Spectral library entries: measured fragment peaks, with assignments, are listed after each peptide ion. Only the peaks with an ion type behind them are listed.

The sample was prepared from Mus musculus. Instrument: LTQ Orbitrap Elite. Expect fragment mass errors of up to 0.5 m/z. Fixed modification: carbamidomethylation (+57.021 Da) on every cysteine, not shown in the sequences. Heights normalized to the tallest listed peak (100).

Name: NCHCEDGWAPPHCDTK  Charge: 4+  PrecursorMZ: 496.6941
248.24 ... 57 (y2)
427.77 ... 100 (y7^2+)
463.23 ... 61 (y8^2+)
566.18 ... 54 (b9^2+)
584.79 ... 56 (y10^2+)
757.40 ... 16 (y6)
Estimated confidence: 98%